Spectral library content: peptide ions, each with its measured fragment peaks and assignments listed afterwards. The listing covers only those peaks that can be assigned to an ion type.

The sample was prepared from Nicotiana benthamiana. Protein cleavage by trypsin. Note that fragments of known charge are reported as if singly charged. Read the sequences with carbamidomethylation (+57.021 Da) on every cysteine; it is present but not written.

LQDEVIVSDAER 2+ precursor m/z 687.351
175.12: 0.094 y1
201.12: 0.026 int. EV-CO
214.15: 0.026 a2
225.12: 0.114 b2-NH3
229.12: 0.029 int. EV
242.15: 0.330 b2
244.09: 0.061 int. QD
245.08: 0.040 int. DE
340.15: 0.029 b3-NH3
342.20: 0.102 int. EVI
344.14: 0.073 int. DEV
357.18: 0.113 b3
373.13: 0.047 int. QDE
375.20: 0.094 y3
472.20: 0.045 int. QDEV
486.22: 0.102 b4
490.23: 0.041 y4
557.29: 0.038 a5
577.26: 0.276 y5
585.29: 0.090 b5
676.32: 0.448 y6
678.35: 0.032 parent-H2O^2+
678.84: 0.026 parent-NH3^2+
789.41: 0.699 y7
888.48: 0.298 y8
1017.52: 0.192 y9
1132.55: 1.000 y10
1242.60: 0.123 y11-H2O
1243.58: 0.072 y11-NH3
1260.61: 0.024 y11
ID confidence: firm, 99%

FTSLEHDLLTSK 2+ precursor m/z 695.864
102.05: 0.077 Imm-E
110.07: 0.034 Imm-H
120.08: 0.151 Imm-F
129.10: 0.088 y1-H2O
130.09: 0.042 y1-NH3
147.11: 0.090 y1
221.13: 0.072 a2
234.14: 0.057 y2
249.12: 0.048 b2
318.15: 0.046 b3-H2O
335.19: 0.036 y3
813.44: 0.080 y7
942.49: 0.050 y8
943.46: 0.043 b8
1142.60: 0.192 y10
1243.65: 0.089 y11
1390.72: 1.000 parent
ID confidence: firm, 99%

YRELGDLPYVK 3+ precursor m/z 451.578
129.10: 0.114 y1-H2O
130.09: 0.059 y1-NH3
136.08: 0.111 Imm-Y
147.11: 0.154 y1
215.14: 0.038 int. EL-CO
233.13: 0.070 int. PY-CO
243.13: 0.029 int. EL
246.18: 0.125 y2
261.12: 0.192 int. PY
303.15: 0.026 b2-NH3
320.17: 0.026 b2
360.19: 0.103 int. PYV
409.24: 0.093 y3
421.22: 0.028 a3
449.21: 0.101 b3
506.30: 0.869 y4
534.30: 0.100 a4
562.30: 0.048 b4
619.32: 0.069 b5
619.38: 0.046 y5
734.35: 1.000 b6
791.43: 0.042 y7
819.43: 0.055 a7
847.43: 0.082 b7
ID confidence: firm, 99%